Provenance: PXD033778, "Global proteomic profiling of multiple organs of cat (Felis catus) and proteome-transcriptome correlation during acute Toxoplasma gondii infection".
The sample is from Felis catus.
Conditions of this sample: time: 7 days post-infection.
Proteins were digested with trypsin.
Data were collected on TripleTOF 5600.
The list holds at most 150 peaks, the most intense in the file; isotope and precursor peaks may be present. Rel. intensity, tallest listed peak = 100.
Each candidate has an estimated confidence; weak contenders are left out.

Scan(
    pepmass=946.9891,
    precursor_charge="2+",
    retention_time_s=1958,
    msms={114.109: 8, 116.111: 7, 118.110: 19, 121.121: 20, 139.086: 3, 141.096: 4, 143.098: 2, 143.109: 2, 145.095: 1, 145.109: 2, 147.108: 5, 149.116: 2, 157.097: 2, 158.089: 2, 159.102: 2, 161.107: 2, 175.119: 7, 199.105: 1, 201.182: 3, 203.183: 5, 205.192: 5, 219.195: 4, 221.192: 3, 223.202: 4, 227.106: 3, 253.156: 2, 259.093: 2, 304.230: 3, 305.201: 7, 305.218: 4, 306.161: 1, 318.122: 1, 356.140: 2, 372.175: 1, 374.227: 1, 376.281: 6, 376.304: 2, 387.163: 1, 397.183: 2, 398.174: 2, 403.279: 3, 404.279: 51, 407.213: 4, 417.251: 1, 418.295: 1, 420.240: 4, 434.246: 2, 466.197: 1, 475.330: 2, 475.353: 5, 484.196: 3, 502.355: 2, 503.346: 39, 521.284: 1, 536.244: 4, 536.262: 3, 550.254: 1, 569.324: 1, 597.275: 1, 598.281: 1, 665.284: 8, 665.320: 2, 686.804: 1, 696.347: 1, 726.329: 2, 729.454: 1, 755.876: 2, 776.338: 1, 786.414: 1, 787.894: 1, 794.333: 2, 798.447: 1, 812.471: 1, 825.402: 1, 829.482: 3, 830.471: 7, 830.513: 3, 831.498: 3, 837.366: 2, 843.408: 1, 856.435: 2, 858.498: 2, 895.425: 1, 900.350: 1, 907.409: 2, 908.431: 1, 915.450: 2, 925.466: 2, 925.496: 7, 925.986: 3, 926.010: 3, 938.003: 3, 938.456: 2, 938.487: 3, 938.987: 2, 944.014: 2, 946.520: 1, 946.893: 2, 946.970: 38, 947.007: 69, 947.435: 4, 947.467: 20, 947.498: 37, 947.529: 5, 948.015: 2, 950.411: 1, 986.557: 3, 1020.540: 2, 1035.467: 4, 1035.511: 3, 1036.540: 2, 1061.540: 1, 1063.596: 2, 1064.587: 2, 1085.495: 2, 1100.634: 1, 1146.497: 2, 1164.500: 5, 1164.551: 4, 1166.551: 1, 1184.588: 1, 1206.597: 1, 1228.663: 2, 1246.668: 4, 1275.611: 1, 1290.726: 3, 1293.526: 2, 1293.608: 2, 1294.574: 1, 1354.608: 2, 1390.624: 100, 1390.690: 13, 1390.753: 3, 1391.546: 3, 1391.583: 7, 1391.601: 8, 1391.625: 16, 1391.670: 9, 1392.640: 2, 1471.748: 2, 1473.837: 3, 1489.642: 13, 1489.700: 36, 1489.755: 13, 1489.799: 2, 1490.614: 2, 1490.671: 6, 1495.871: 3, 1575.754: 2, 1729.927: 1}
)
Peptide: [+304.2054]-VVPEEQLEEETMR (prob. 99%)
Modified residues: an iTRAQ 8-plex tag on the N-terminus; Theoretical neutral mass: 1891.9504 Da; Precursor error: +7.0 ppm; Matched intensity: 42%; Backbone bonds with an ion: 11 of 12; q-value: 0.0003; Neutral mass: 1891.964 Da
Annotation:
175.119 y1 +R
306.161 y2 +M
407.213 y3 +T
536.244 y4 +E
665.284 y5 +E
794.333 y6 +E
907.409 y7 +L
1035.467 y8 +Q
1164.500 y9 +E
1390.624 y11 +PE
1489.700 y12 +V
404.279 b1 +[+304.2054]-V
503.346 b2 +V
729.454 b4 +PE
858.498 b5 +E
986.557 b6 +Q
1228.663 b8 +LE
158.089 y1-NH3
1146.497 y9-H2O
686.804 y11-H2O++
376.281 a1
475.353 a2
938.456 precursor-NH3++
259.093 EE internal
356.140 PEE internal
372.175 LEE internal
726.329 PEEQLE internal
114.109 tag reporter
116.111 tag reporter
118.110 tag reporter
121.121 tag reporter